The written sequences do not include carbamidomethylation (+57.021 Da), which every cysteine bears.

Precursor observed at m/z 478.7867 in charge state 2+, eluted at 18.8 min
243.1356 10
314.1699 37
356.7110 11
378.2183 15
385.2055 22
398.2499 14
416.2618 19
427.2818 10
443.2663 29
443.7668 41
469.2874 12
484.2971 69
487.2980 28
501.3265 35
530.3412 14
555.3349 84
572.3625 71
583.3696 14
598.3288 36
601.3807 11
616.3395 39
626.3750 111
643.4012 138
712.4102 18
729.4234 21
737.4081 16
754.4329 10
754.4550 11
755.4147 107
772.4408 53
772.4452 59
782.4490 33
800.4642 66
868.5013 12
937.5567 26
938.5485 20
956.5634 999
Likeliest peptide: ALEAAGLRR (99%)
Modified residues: none
Formula: C40H73N15O12
Calculated mass: 955.5563 Da
Precursor error: +2.6 ppm
Organism: Caulobacter vibrioides
Precursor neutral mass: 955.559 Da
Peaks accounted for: {"prec": 956.5634, "y6": 643.4012, "y6-NH3": 626.3750, "y7-NH3": 755.4147, "y5-NH3": 555.3349, "y5": 572.3625, "y4-NH3": 484.2971, "y7": 772.4408, "b3": 314.1699, "y4": 501.3265, "b8": 782.4490, "y8++": 443.2663, "b4": 385.2055, "internal AGLR": 398.2499, "y8-NH3": 868.5013, "a8": 754.4550, "y7-H2O": 754.4329, "y3-NH3": 427.2818}

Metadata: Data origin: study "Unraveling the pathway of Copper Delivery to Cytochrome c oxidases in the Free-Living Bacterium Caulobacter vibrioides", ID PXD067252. The sample was prepared from Caulobacter vibrioides NA1000. Experimental condition: strain: NA1000; material: whole cells. Proteins were proteolysed with trypsin. Which instrument? timsTOF Pro.